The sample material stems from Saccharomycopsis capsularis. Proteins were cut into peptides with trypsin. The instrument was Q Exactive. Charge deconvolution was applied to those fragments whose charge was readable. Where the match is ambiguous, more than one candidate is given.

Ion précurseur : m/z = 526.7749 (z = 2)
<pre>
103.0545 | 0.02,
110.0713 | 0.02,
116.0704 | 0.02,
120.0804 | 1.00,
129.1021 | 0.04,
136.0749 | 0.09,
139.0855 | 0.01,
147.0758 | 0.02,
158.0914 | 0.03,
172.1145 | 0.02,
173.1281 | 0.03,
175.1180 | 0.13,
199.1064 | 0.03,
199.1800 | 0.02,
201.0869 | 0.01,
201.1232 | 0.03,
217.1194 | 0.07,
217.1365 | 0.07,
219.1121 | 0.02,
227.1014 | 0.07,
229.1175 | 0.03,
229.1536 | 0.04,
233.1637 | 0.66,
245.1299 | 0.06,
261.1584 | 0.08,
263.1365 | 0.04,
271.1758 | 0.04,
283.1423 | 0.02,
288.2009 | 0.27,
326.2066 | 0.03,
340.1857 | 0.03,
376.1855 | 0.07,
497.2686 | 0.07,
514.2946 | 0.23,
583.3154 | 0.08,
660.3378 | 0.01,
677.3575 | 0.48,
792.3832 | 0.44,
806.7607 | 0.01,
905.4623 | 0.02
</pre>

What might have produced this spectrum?
1. FLDYPEIR: 99%

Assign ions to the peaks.
* 120.0804 = Imm-F
* 136.0749 = Imm-Y
* 158.0914 = y1-NH3
* 175.1180 = y1
* 199.1064 = internal PE-CO
* 201.1232 = internal LD-CO
* 227.1014 = internal PE
* 229.1175 = internal LD
* 233.1637 = a2
* 261.1584 = b2
* 271.1758 = y2-NH3
* 288.2009 = y2
* 340.1857 = internal PEI
* 376.1855 = b3
* 497.2686 = y4-NH3
* 514.2946 = y4
* 677.3575 = y5
* 792.3832 = y6
* 905.4623 = y7